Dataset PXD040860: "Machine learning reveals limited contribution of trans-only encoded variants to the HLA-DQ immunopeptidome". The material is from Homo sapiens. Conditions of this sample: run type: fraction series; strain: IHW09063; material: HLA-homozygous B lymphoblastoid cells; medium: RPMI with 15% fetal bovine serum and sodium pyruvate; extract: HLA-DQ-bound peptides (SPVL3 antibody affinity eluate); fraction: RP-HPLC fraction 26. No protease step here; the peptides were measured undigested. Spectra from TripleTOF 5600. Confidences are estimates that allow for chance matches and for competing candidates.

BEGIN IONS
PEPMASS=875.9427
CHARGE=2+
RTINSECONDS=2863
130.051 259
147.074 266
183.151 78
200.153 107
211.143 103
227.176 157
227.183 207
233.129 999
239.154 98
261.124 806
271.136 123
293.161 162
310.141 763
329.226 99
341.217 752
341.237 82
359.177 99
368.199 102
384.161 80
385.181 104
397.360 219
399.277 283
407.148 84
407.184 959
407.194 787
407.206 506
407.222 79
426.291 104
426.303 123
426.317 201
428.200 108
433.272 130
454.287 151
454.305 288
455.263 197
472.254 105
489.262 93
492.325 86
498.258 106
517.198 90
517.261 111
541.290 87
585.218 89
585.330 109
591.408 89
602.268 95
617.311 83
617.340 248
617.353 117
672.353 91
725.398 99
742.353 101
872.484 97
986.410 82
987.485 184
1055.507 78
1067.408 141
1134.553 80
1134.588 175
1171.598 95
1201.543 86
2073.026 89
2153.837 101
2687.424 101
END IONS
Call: IINIMSAEDFPLPYQ - 99%
PTMs: none | Mass error: +3.5 ppm | Backbone bonds with an ion: 7 of 14 | From protein: Epsilon-sarcoglycan (SGCE, O43556) | Species: Homo sapiens
Peak annotations: {"310.141": "y2", "407.194": "y3", "227.176": "b2", "341.217": "b3", "454.305": "b4", "987.485": "b9", "1134.553": "b10", "130.051": "y1-NH3", "725.398": "b7-H2O", "359.177": "internal NIM"}